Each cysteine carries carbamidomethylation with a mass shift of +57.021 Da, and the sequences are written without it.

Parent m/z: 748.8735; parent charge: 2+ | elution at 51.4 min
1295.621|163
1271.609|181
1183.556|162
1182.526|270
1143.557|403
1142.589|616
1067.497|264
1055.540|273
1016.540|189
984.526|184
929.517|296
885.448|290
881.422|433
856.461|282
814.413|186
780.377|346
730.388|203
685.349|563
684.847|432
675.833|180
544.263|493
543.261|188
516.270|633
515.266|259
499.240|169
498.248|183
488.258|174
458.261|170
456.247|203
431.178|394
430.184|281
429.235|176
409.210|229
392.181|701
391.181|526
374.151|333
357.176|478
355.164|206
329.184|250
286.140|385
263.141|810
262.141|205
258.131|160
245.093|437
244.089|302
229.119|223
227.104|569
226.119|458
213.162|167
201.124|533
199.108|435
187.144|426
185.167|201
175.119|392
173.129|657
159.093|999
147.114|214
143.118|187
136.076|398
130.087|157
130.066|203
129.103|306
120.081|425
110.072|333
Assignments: Imm-F 120.081, y1-H2O 129.103, y1-NH3 130.087, Imm-Y 136.076, y1 147.114, b3 226.119, y2 262.141, int. SGLA 329.184, b4 355.164, y3-NH3 392.181, y3 409.210, y12-H2O²⁺ 675.833, y12²⁺ 684.847, y5 685.349, y6 814.413, y7 885.448, y9 1055.540, y10 1142.589, y11 1271.609
Leading candidate: GAPESGLAEYLFDK
Match probability: 0.99
Precursor mass error: +8.7 ppm; Cleavages seen: 10 of 13; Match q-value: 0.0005; Species: Homo sapiens; Termini: one end was not made by the enzyme; Order not fixed by the main ion series: G1-A2, G6-L7, Y10-L11

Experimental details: organism=Homo sapiens. The peptides come from proteins digested with trypsin. Recorded with HCD fragmentation (instrument: Q Exactive HF).